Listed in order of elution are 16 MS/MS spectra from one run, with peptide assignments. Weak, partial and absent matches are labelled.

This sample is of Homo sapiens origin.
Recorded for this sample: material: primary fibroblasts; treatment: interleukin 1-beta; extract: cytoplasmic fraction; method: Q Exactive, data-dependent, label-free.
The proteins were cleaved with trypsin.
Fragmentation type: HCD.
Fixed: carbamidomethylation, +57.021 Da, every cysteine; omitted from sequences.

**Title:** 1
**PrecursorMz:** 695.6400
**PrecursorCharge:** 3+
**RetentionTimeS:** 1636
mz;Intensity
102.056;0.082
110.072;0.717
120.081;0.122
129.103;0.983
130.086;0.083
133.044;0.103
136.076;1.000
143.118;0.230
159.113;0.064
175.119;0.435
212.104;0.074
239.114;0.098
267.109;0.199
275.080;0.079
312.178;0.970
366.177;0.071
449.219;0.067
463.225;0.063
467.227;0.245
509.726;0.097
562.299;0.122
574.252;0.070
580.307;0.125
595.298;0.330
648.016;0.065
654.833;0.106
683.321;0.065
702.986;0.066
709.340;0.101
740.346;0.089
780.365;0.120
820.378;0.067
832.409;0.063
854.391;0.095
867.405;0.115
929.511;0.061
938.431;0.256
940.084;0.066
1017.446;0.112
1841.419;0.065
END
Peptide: HEVTICNYEASANPADHR with an M+1 precursor
Estimated confidence: weak
Alternative assignments: HEVTICN[Deamidated]YEASANPADHR, very weak
A deamidated peptide is hard to tell from a heavier isotope of the unmodified one.
What each peak is under the best match:
immonium E: 102.056
immonium H: 110.072
immonium C(cam): 133.044
immonium Y: 136.076
y1: 175.119
int(NP): 212.104
a2: 239.114
b2: 267.109
int(CN): 275.080
y2: 312.178
b3: 366.177
b4-H2O: 449.219
b4: 467.227
b5-H2O: 562.299
b5: 580.307
y5: 595.298
y6: 709.340
b6: 740.346
y7: 780.365
b15-H2O++: 820.378
b7: 854.391
y8: 867.405
y9: 938.431
b8: 1017.446

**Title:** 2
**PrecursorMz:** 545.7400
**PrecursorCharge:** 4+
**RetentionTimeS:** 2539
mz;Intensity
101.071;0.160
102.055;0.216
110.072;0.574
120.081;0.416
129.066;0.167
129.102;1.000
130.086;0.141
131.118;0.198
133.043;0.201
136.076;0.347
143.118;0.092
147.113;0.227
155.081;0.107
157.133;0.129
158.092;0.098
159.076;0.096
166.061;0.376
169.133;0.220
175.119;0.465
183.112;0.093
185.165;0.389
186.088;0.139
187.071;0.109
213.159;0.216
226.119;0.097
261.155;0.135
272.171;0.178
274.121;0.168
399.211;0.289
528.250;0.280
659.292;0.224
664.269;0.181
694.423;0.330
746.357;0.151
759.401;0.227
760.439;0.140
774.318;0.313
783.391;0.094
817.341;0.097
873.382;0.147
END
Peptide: LCFKEN[Deamidated]AEQGEVDMESHR
Estimated confidence: weak
Alternative assignments: LCFKENAEQ[Deamidated]GEVDMESHR, very weak
Same sequence; the site is what is uncertain.
What each peak is under the best match:
immonium Q: 101.071
immonium E: 102.055
immonium H: 110.072
immonium F: 120.081
immonium C(cam): 133.043
y1-NH3: 158.092
y1: 175.119
b2: 274.121
y3: 399.211
y4: 528.250
y5: 659.292
y6: 774.318
y7: 873.382

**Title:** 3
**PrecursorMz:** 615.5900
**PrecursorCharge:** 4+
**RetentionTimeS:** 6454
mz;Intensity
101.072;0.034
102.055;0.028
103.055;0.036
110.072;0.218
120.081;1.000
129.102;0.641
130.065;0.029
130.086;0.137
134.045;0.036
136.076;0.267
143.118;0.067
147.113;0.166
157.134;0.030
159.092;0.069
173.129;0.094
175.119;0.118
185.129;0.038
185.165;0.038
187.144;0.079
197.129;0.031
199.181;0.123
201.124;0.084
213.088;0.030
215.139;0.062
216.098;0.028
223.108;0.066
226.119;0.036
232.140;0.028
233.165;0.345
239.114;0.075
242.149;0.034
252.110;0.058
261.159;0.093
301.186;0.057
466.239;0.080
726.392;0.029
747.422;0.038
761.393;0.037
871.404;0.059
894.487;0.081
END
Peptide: FLITHNPTNATLNKFTEELKK
Estimated confidence: strong
What each peak is:
immonium E: 102.055
immonium H: 110.072
immonium F: 120.081
y1-H2O: 129.102
y1-NH3: 130.086
y1: 147.113
int(IT-CO): 187.144
int(IT-H2O): 197.129
int(IT): 215.139
int(TN): 216.098
a2: 233.165
int(TH): 239.114
int(HN): 252.110
b2: 261.159
int(ITHN): 466.239
b6: 726.392
y6: 747.422
y7: 894.487

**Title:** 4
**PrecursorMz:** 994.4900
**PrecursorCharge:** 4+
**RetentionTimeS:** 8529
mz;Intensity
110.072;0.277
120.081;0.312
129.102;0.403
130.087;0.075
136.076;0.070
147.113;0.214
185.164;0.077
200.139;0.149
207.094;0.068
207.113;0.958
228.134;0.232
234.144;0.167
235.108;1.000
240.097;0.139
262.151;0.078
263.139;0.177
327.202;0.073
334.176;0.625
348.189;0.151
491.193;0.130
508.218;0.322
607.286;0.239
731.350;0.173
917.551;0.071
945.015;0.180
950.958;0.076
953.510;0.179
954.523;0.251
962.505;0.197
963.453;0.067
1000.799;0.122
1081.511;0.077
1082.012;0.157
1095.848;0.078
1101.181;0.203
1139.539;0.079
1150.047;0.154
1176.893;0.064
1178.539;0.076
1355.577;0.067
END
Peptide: SFVLNLGKDSNNLCLHFNPRFNAHGDANTIVCNSK with an M+1 precursor
Estimated confidence: strong
What each peak is:
immonium H: 110.072
immonium F: 120.081
y1-H2O: 129.102
y1-NH3: 130.087
y1: 147.113
int(LN-CO): 200.139
a2: 207.113
int(LN): 228.134
y2: 234.144
b2: 235.108
int(VLN): 327.202
b3: 334.176
y3: 348.189
y4-NH3: 491.193
y4: 508.218
y5: 607.286
y17++: 950.958
y26+++: 1000.799
y19++: 1081.511
y19++ 13C: 1082.012
y20++: 1150.047
y11: 1178.539

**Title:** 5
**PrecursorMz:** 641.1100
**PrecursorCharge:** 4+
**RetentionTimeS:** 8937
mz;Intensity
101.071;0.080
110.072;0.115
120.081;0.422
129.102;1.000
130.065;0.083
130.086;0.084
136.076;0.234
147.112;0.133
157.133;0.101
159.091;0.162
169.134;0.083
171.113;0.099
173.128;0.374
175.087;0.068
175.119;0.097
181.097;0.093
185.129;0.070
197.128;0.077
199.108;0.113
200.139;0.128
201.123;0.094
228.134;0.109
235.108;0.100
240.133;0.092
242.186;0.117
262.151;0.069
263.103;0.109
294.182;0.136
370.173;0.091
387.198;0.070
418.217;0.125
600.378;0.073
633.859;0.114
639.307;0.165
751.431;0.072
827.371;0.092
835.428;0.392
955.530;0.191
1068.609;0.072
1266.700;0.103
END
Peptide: LKPSNAQSQNILPTIGFSIEKFK with an M+1 precursor
Estimated confidence: strong
What each peak is:
immonium Q: 101.071
immonium F: 120.081
y1-H2O: 129.102
y1-NH3: 130.086
y1: 147.112
b2: 242.186
b5-NH3++: 262.151
y2: 294.182
int(PSNA): 370.173
y11++: 633.859
y6: 751.431
y8: 955.530
y9: 1068.609
y11: 1266.700

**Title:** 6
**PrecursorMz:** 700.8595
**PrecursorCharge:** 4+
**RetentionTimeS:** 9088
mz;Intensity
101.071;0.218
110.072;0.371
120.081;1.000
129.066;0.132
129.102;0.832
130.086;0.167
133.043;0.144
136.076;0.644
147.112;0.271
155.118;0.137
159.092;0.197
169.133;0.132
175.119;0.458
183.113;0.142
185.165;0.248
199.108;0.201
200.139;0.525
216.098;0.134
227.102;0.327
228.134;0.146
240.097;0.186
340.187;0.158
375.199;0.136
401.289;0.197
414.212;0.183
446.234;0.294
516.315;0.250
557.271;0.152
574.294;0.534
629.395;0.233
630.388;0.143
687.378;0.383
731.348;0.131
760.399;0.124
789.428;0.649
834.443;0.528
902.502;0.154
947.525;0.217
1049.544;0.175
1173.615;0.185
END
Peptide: KIQASTMAFKQM[Oxidation]EQISQFLQAAER
Estimated confidence: moderate
Alternative assignments: KIQASTM[Oxidation]AFKQMEQISQFLQAAER, very weak
Same sequence; the site is what is uncertain.
What each peak is under the best match:
immonium Q: 101.071
immonium F: 120.081
y1: 175.119
y3: 375.199
y4: 446.234
y5-NH3: 557.271
y5: 574.294
y6: 687.378
b7: 760.399
y7: 834.443
y9: 1049.544

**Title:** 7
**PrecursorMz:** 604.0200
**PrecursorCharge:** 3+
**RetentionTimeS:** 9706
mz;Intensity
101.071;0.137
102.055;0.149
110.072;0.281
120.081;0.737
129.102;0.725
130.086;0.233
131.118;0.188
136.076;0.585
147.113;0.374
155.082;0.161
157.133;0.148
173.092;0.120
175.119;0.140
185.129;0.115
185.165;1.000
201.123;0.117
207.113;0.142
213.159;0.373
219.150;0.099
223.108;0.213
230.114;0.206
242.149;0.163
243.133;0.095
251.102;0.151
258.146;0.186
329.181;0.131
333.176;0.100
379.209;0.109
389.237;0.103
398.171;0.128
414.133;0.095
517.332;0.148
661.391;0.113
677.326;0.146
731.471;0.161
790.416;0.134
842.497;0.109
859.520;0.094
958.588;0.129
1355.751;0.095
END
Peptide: LVIQSYFVQTLKIEK with an M+1 precursor
Estimated confidence: moderate
Alternative assignments: LVIQ[Deamidated]SYFVQTLKIEK, very weak
A deamidated peptide is hard to tell from a heavier isotope of the unmodified one.
What each peak is under the best match:
immonium Q: 101.071
immonium E: 102.055
immonium F: 120.081
y1-H2O: 129.102
y1-NH3: 130.086
immonium Y: 136.076
y1: 147.113
a2: 185.165
b2: 213.159
int(SY-CO): 223.108
int(QT): 230.114
int(IQ): 242.149
int(IE): 243.133
int(SY): 251.102
y2-H2O: 258.146
int(IQS): 329.181
y3: 389.237
int(SYF): 398.171
y4: 517.332
y6: 731.471
y7-NH3: 842.497
y7: 859.520
y8: 958.588
y11: 1355.751

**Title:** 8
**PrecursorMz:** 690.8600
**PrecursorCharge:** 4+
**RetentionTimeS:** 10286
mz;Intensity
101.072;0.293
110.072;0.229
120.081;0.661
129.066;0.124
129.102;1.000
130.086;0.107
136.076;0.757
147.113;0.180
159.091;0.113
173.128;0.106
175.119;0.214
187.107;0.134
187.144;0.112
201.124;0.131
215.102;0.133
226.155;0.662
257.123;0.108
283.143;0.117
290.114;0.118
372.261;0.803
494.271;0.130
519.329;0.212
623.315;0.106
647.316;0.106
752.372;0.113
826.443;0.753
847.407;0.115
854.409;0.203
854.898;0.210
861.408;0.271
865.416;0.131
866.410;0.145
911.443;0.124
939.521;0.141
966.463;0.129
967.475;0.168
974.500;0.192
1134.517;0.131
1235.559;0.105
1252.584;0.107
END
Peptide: VDVFREDLCTKTENLLGSYFPKK with an M+1 precursor
Estimated confidence: strong
What each peak is:
immonium F: 120.081
y1-H2O: 129.102
y1-NH3: 130.086
immonium Y: 136.076
y1: 147.113
a2: 187.107
b2: 215.102
int(PK): 226.155
y3: 372.261
y4: 519.329
y7: 826.443
b14++: 854.409
b7: 861.408
y8: 939.521
b16++: 967.475
b8: 974.500
b9: 1134.517
b10: 1235.559

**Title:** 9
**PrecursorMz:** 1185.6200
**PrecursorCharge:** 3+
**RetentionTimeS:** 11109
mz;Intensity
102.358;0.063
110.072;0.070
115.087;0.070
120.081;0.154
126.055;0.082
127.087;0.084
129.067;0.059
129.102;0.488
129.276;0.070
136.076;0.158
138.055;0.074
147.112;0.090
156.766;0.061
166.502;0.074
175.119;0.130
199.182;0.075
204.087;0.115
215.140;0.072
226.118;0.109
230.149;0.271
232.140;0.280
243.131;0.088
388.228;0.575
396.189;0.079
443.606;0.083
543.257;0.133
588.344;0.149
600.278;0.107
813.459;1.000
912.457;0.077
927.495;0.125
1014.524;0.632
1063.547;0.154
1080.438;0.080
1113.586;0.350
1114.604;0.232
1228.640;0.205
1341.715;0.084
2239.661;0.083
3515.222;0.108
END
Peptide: LITKPQNLNDAYGPPSNFLEIDVSNPQTVGVGR with an M+1 precursor
Estimated confidence: strong
What each peak is:
immonium F: 120.081
immonium Y: 136.076
y1: 175.119
a2: 199.182
int(IT): 215.140
int(PQ): 226.118
int(TK): 230.149
y2: 232.140
int(LE): 243.131
y4: 388.228
int(PPSN): 396.189
int(PPSNF): 543.257
y6: 588.344
y8: 813.459
b17++: 912.457
y9: 927.495
y10: 1014.524
y20++: 1063.547
y11: 1113.586
y12: 1228.640
y13: 1341.715

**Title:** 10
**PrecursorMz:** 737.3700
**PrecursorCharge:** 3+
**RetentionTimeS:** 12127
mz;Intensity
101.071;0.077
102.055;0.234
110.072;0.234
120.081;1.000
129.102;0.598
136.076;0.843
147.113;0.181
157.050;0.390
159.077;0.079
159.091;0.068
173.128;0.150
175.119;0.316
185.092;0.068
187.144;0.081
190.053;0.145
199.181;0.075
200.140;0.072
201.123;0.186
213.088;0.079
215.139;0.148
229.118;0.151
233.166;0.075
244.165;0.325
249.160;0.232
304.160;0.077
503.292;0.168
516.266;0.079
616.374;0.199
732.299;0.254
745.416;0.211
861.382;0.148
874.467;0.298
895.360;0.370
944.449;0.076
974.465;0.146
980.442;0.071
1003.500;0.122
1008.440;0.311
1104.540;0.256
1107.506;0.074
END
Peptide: [Acetyl]-M[Oxidation]NGRVDYLVTEEEINLTR
Estimated confidence: strong
What each peak is:
immonium E: 102.055
immonium Y: 136.076
y1: 175.119
b1: 190.053
y4: 503.292
y5: 616.374
y6: 745.416
y7: 874.467
y8: 1003.500
y9: 1104.540

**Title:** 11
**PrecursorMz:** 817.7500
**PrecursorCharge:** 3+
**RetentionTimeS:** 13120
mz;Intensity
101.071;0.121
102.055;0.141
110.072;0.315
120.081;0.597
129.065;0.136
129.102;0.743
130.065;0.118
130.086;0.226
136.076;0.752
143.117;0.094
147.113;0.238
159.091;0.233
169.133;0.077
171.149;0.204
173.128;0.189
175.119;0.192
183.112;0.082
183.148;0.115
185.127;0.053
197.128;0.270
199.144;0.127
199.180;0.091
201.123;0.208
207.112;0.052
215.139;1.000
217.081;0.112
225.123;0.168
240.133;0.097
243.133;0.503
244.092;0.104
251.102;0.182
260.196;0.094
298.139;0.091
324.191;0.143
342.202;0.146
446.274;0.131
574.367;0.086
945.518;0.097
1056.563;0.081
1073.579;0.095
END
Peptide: EIVVTDYSDQN[Deamidated]LQELEKWLK
Estimated confidence: weak
Alternative assignments: EIVVTDYSDQ[Deamidated]NLQELEKWLK, very weak; EIVVTDYSDQNLQ[Deamidated]ELEKWLK, very weak; EIVVTDYSDQNLQELEKWLK with an M+1 precursor, very weak
What each peak is under the best match:
immonium Q: 101.071
a1: 102.055
y1-H2O: 129.102
y1-NH3: 130.086
immonium Y: 136.076
y1: 147.113
immonium W: 159.091
int(VV-CO): 171.149
int(VT-CO): 173.128
int(VT-H2O): 183.112
int(VV): 199.144
int(VT): 201.123
a2: 215.139
int(TD): 217.081
b2-H2O: 225.123
b2: 243.133
int(DQ): 244.092
int(YS): 251.102
y2: 260.196
b3-H2O: 324.191
b3: 342.202
y3: 446.274
y4: 574.367
y8-NH3: 1056.563

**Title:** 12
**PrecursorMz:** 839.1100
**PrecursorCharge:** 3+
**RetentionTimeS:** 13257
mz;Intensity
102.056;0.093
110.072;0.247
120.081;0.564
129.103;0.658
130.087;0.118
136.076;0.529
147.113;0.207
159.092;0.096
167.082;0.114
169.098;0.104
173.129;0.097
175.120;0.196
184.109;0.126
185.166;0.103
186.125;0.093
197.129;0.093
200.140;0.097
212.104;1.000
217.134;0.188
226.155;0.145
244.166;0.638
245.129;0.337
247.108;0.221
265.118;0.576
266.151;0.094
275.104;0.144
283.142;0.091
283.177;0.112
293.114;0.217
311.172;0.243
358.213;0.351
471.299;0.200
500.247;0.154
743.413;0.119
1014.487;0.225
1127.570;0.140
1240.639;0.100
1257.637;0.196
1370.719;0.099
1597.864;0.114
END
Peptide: EYAPN[Deamidated]VPFLLIGTQIDLRDDPK
Estimated confidence: strong
What each peak is:
a1: 102.056
immonium F: 120.081
y1-H2O: 129.103
y1-NH3: 130.087
immonium Y: 136.076
y1: 147.113
int(AP): 169.098
int(VP): 197.129
int(PF-CO): 217.134
y2-H2O: 226.155
y2: 244.166
int(PF): 245.129
a2: 265.118
b2-H2O: 275.104
b2: 293.114
int(PFL): 358.213
int(PFLL): 471.299
int(DLRD): 500.247
y6: 743.413
b9-H2O: 1014.487
b10-H2O: 1127.570
b11-H2O: 1240.639
y11: 1257.637
y12: 1370.719

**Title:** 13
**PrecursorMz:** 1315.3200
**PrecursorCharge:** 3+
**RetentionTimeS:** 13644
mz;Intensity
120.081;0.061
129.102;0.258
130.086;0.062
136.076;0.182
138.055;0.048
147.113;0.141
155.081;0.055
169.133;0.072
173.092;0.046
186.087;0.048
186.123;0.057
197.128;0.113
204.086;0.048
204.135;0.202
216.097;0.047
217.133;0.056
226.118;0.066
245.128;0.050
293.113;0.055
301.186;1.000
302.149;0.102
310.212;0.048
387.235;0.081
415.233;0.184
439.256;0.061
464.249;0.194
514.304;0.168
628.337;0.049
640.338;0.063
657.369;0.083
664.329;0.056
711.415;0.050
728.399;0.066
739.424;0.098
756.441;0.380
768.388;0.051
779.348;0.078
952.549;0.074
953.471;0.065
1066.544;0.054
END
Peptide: KNPFGLVPVLENSQGQLIYESAITCEYLDEAYPGK with an M+1 precursor
Estimated confidence: weak
Alternative assignments: KNPFGLVPVLEN[Deamidated]SQGQLIYESAITCEYLDEAYPGK, very weak; KNPFGLVPVLENSQ[Deamidated]GQLIYESAITCEYLDEAYPGK, very weak; KNPFGLVPVLENSQGQ[Deamidated]LIYESAITCEYLDEAYPGK, very weak
What each peak is under the best match:
immonium F: 120.081
y1-H2O: 129.102
y1-NH3: 130.086
immonium Y: 136.076
y1: 147.113
int(PG): 155.081
int(VP-CO): 169.133
int(QG): 186.087
y2-H2O: 186.123
int(VP): 197.128
y2: 204.135
int(SQ): 216.097
int(PF-CO): 217.133
b2-NH3: 226.118
int(PF): 245.128
int(YE): 293.113
y3: 301.186
int(PFG): 302.149
int(LVP): 310.212
int(PFGL): 415.233
int(PVLE): 439.256
y4: 464.249
int(PFGLV): 514.304
b6-NH3: 640.338
b6: 657.369
y6: 664.329
b7-NH3: 739.424
b7: 756.441
y7: 779.348
b9: 952.549

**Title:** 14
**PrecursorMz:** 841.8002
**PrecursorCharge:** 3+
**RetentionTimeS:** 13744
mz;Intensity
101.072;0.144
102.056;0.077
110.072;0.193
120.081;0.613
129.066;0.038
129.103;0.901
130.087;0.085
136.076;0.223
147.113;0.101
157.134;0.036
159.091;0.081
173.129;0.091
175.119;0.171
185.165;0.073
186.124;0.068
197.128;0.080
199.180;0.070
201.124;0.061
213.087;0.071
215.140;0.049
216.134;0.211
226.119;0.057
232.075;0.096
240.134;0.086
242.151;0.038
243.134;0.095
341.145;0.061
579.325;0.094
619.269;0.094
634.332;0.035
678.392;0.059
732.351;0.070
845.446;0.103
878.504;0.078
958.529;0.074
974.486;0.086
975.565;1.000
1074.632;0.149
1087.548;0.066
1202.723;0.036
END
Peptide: ACQKMILELFSKVPSLVGSFIR
Estimated confidence: very strong
What each peak is:
immonium Q: 101.072
immonium E: 102.056
immonium F: 120.081
int(SL-CO): 173.129
y1: 175.119
int(VP): 197.128
int(SL): 201.124
int(LE-CO): 215.140
int(SK): 216.134
b2: 232.075
int(LE): 243.134
y5: 579.325
b5: 619.269
y6: 678.392
b6: 732.351
b7: 845.446
y8: 878.504
y9-NH3: 958.529
b8: 974.486
y9: 975.565
y10: 1074.632
y11: 1202.723

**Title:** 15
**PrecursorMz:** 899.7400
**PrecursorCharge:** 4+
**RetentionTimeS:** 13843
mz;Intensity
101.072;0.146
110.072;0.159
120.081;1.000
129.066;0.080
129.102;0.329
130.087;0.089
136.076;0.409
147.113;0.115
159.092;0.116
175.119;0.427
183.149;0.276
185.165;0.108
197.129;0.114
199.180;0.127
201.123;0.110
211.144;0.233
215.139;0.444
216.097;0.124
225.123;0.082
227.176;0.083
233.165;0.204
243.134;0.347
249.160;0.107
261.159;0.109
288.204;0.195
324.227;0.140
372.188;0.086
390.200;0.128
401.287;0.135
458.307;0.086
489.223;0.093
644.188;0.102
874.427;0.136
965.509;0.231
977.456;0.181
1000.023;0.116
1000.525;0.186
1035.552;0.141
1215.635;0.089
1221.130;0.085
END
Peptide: EIFLSQPILLELEAPLKICGDIHGQYTDLLR with an M+1 precursor
Estimated confidence: strong
What each peak is:
immonium Q: 101.072
immonium H: 110.072
immonium F: 120.081
immonium Y: 136.076
y1: 175.119
int(PI-CO): 183.149
int(IL-CO): 199.180
int(LS): 201.123
int(PI): 211.144
a2: 215.139
int(SQ): 216.097
b2-H2O: 225.123
int(IL): 227.176
int(IF-CO): 233.165
b2: 243.134
int(IF): 261.159
y2: 288.204
int(PIL): 324.227
b3-H2O: 372.188
b3: 390.200
y3: 401.287
y8: 965.509
y17++: 1000.023
y17++ 13C: 1000.525
y18++: 1035.552
y10: 1215.635
y21++: 1221.130

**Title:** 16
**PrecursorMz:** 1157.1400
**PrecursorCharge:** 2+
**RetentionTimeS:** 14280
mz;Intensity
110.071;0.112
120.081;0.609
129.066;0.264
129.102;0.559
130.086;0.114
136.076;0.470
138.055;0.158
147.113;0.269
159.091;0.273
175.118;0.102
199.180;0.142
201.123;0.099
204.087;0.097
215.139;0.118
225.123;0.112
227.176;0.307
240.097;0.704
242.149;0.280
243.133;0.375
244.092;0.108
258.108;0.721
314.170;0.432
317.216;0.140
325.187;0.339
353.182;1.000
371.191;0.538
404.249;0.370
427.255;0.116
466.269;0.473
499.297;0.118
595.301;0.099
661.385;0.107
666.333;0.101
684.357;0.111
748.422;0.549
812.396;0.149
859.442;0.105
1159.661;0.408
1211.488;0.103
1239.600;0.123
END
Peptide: EQLLEALQDLGLLQSGSISGLK with an M+1 precursor
Estimated confidence: strong
What each peak is:
y1-H2O: 129.102
y1-NH3: 130.086
y1: 147.113
int(LL-CO): 199.180
int(SI): 201.123
int(LE-CO): 215.139
int(LE-H2O): 225.123
int(LL): 227.176
b2-H2O: 240.097
int(QL): 242.149
int(LE): 243.133
int(QD): 244.092
b2: 258.108
int(LEA): 314.170
y3: 317.216
b3-H2O: 353.182
b3: 371.191
y4: 404.249
int(LLEA): 427.255
b4-H2O: 466.269
b5-H2O: 595.301
y7: 661.385
b6: 684.357
y8: 748.422
y9-NH3: 859.442
y12: 1159.661